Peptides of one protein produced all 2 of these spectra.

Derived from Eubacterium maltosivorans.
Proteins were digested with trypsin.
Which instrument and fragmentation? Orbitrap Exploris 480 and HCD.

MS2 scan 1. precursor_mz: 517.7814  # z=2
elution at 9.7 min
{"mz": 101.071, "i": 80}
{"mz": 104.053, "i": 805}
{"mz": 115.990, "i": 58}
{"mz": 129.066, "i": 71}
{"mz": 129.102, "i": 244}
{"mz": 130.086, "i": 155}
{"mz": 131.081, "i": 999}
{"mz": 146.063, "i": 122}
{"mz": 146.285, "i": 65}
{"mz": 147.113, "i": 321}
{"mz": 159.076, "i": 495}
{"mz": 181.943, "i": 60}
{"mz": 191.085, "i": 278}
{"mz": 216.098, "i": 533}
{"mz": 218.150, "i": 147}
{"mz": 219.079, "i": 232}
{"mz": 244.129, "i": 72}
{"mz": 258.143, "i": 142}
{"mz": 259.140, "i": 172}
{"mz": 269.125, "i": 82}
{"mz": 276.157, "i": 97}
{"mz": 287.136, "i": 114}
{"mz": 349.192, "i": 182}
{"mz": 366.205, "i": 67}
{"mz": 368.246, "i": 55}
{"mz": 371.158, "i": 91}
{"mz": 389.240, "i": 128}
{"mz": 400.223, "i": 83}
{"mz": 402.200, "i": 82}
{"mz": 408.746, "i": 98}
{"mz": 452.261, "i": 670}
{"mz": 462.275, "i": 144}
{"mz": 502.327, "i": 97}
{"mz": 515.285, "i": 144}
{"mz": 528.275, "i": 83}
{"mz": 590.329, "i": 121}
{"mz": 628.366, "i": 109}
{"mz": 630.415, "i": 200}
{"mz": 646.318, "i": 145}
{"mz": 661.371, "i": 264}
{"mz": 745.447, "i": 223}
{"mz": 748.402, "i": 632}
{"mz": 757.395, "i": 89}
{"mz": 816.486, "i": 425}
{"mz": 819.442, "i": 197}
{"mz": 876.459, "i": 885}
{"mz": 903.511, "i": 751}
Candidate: MSADKIIEK
Confidence in the match: 99%
Peak identities:
104.053	imm. M
903.511	y8
452.261	y8²⁺
816.486	y7
147.113	y1
191.085	a2
129.102	y1-H2O
219.079	b2
745.447	y6
630.415	y5
130.086	y1-NH3
646.318	b6
258.143	y2-H2O
389.240	y3
408.746	y7²⁺
276.157	y2
502.327	y4
402.200	internal SADK
244.129	internal DK
Further peaks fit a co-eluting peptide: SAGASAQLMAK [z=2] - b2 159.076, b3 216.098, y2 218.150, b4 287.136, y3 349.192, y4 462.275, y6 661.371, y7 748.402, y8 819.442, y9 876.459

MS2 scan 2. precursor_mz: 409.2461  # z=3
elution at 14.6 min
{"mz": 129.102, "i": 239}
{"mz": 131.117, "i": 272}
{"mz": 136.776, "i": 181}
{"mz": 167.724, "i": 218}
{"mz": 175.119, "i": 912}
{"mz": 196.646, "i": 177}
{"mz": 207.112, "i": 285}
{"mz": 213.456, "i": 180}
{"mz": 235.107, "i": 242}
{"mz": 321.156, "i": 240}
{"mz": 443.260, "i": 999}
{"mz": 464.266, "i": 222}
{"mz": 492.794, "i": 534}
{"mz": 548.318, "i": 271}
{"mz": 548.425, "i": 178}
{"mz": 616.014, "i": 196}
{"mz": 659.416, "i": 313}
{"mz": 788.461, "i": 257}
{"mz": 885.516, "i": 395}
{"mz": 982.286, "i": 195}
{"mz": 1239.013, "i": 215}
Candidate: LQVPEKDIKR
Confidence in the match: 99%
Peak identities:
443.260	y7²⁺
175.119	y1
492.794	y8²⁺
885.516	y7
659.416	y5
548.318	y9-NH3²⁺
788.461	y6

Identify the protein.
V-type ATP synthase subunit E (CPZ25_003365, A0A4P9C4W3).

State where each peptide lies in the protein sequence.
MSADKIIEK (1-9), LQVPEKDIKR (120-129).

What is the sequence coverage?
Sequence coverage: 19/201 residues, 9%.